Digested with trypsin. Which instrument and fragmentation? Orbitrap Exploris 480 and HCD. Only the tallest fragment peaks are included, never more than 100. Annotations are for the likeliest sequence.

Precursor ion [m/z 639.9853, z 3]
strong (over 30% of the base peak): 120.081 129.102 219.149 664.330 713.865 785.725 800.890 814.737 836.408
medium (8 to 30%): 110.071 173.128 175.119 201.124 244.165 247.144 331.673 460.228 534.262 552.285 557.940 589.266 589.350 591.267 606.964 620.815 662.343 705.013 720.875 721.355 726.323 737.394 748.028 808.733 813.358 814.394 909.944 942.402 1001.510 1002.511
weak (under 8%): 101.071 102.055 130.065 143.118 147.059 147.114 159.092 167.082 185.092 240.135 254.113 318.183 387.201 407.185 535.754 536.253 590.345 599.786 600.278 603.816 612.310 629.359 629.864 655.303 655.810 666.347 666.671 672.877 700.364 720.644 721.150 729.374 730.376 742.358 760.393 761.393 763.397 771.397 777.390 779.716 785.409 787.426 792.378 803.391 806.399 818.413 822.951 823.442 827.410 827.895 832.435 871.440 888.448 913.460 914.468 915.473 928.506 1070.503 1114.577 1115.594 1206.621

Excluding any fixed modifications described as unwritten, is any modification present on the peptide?
Yes. What should be reported: propionamide on C4.

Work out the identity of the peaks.
y(1) 175.119; y(5) 662.343; y(5)^2+ 331.673; y(10)^2+ 552.285; y(11)^2+ 620.815; y(12)^2+ 664.330; y(13)^2+ 713.865; y(14)^2+ 800.890; y(14)^3+ 534.262; y(15)^2+ 836.408; y(15)^3+ 557.940; y(16)^2+ 909.944; y(16)^3+ 606.964; b(2) 247.144; b(3) 318.183; y(14)-NH3^2+ 792.378; y(15)-H2O^2+ 827.410; y(15)-NH3^2+ 827.895; a(2) 219.149; immonium E 102.055; immonium H 110.071; immonium F 120.081

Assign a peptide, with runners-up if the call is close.
1. VFAC(pam)VSHGVLGDMARER: 90%